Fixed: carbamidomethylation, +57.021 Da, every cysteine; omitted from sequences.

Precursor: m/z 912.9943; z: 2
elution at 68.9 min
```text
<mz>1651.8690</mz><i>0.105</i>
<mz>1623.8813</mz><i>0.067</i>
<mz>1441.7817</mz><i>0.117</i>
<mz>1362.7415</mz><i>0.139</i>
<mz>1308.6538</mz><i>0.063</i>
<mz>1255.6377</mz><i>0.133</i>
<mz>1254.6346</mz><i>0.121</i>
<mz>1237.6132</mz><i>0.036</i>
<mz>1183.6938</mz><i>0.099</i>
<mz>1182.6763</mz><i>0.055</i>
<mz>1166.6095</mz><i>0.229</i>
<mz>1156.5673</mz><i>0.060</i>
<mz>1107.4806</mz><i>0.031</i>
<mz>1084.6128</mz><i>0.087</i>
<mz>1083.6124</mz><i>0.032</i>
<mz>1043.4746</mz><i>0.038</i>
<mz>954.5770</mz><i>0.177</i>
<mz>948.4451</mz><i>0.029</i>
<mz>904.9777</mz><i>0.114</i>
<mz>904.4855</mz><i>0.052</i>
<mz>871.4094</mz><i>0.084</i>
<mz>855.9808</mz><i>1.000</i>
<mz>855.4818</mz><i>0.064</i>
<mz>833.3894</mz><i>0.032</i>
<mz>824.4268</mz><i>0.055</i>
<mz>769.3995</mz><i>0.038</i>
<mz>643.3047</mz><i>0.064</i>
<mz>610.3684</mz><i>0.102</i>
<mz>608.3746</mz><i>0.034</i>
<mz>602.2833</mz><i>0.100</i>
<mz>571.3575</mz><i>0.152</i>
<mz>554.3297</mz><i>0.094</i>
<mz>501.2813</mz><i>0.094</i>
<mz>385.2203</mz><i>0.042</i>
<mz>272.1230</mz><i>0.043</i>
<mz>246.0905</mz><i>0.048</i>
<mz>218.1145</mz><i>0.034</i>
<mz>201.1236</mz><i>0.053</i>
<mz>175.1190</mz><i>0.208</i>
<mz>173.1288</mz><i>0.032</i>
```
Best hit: DLREEVEGNIVPSLVR (90%)
Theoretical neutral mass: 1823.9741 Da
Bonds covered: 7 of 15
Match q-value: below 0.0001
From protein: Fatty acid synthase subunit beta (SMACR_00840, A0A8S8ZKQ6)
Location: 477-492
Species: Sordaria macrospora
Order not shown by the fragments: L2-R3, G8-V11, P12-V15
Fragment annotation: y1 (175.12), a2 (201.12), b3 (385.22), y5-NH3 (554.33), y5 (571.36), b5 (643.30), y15++ (855.48), b7 (871.41), precursor-NH3++ (904.49), y9 (954.58), y10 (1083.61), y11 (1182.68), b11-NH3 (1237.61), b11 (1254.63), b11 iso1 (1255.64)

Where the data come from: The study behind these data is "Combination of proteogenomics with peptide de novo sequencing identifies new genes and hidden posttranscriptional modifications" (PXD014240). The biological source of the sample is Sordaria macrospora. Sample conditions: strain: R19027 (wild type); genotype: wild type; genome: PRJNA391581; material: mycelium; time: 7 days; medium: BMM liquid medium; method: trypsin digestion, pH 8. Proteolysis: trypsin.